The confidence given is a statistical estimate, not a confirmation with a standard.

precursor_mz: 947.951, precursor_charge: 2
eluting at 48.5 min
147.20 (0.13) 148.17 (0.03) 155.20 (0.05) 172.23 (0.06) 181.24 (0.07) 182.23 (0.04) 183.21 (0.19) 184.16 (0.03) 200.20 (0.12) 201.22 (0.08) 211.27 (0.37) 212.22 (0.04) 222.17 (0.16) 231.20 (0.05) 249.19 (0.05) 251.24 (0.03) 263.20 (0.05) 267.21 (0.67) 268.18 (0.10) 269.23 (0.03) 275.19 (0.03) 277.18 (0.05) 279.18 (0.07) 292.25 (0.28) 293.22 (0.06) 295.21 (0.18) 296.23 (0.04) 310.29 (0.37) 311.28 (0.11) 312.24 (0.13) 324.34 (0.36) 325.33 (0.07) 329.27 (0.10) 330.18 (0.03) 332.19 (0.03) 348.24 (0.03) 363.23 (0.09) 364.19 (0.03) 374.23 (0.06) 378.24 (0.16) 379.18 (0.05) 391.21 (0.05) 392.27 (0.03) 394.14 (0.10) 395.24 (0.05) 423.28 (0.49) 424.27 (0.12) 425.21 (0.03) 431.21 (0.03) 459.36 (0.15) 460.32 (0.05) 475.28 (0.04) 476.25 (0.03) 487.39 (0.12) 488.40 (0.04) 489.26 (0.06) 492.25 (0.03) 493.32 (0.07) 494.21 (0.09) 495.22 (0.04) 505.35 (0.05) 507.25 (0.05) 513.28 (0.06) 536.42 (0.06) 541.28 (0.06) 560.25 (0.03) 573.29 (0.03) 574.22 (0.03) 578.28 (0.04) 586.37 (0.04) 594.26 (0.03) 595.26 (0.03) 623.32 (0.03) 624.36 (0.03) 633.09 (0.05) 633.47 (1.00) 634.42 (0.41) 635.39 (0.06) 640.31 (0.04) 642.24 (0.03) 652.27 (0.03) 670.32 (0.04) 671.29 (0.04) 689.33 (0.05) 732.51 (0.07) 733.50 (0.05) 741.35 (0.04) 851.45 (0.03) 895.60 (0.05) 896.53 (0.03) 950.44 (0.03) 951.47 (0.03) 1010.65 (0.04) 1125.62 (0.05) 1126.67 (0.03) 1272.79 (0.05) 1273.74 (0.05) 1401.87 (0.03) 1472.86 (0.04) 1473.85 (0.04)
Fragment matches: 147.20 = y1 | 310.29 = y2 | 536.42 = y4 | 633.47 = y5 | 732.51 = y6 | 895.60 = y7 | 1010.65 = y8 | 1125.62 = y9 | 1272.79 = y10 | 1401.87 = y11 | 295.21 = b2 | 494.21 = b4 | 623.32 = b5 | 292.25 = y2-H2O | 277.18 = b2-H2O | 267.21 = a2 | 595.26 = a5 | 423.28 = b3 or y3 | 634.42 = y5 isotope | 896.53 = y7 isotope | 1126.67 = y9 isotope
First choice: MYQAEFDDYVPLLYK - high, 99%
Modified residues: none | Calculated mass: 1893.8859 Da | Share of listed intensity explained: 45% | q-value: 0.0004 | From protein: Protein D2 isoform X1 (408516, A0A7M7IWK8) | Residues: 195-209 | Precursor neutral mass: 1893.887 Da | Specificity: one end was not made by the enzyme

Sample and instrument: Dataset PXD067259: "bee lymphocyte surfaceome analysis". organism=Apis mellifera. Digested with trypsin. Instrument: Orbitrap Exploris 240, HCD. MS2 resolution: low (0.5 m/z tolerance).